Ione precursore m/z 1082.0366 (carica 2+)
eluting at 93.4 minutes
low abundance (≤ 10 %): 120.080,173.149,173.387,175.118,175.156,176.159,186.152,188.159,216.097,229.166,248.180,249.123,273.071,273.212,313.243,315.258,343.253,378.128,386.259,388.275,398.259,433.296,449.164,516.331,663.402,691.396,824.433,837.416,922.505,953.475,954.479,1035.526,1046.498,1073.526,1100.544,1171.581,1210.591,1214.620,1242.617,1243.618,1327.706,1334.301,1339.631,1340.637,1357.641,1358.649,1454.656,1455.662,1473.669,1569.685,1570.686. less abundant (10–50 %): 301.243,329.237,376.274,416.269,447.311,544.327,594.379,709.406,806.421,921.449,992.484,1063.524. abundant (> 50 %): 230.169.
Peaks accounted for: 376.274 is y1 +K[TMT6plex], 447.311 is y2 +A, 594.379 is y3 +F, 709.406 is y4 +D, 824.433 is y5 +D, 953.475 is y6 +E, 1100.544 is y7 +F, 1171.581 is y8 +A, 1242.617 is y9 +A, 1357.641 is y10 +D, 329.237 is b1 +[TMT6plex]-V, 416.269 is b2 +S, 544.327 is b3 +Q, 691.396 is b4 +F, 806.421 is b5 +D, 921.449 is b6 +D, 992.484 is b7 +A, 1063.524 is b8 +A, 1210.591 is b9 +F, 1339.631 is b10 +E, 1454.656 is b11 +D, 1569.685 is b12 +D, 398.259 is b2-H2O, 1046.498 is b8-NH3, 301.243 is a1, 388.275 is a2, 516.331 is a3, 663.402 is a4, 1035.526 is a8, 1073.526 is prec-NH3++, 216.097 is internal SQ, 378.128 is internal FDD, 449.164 is internal FDDA, 120.080 is immonium F, 230.169 is tag ion, 954.479 is y6 13C, 1243.618 is y9 13C, 1340.637 is b10 13C, 1455.662 is b11 13C, 1570.686 is b12 13C
Proposed peptide: [TMT6plex]-VSQFDDAAFEDDFAK[TMT6plex] (prob. 99%)
Mods: a TMT 6/10/11-plex tag on the N-terminus and a TMT 6/10/11-plex tag on K15; Molecular formula: C92[13C]8H145N19[15N]2O32; Precursor error: +0.6 ppm; Intensity explained: 85%; Bonds covered: 14 of 14; Protein: Protein disabled (Dab, P98081); Residues: 2110-2124; Protein's organism: Drosophila melanogaster

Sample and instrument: Sample origin: Drosophila melanogaster. Recorded for this sample: run type: fraction series; strain: w1118; material: thorax (skeletal muscle), male; mixed conditions: age 1 week and 8 weeks; fraction: 5. The protease used was trypsin. The mass spectrometer used was Orbitrap Fusion, with HCD as the fragmentation method.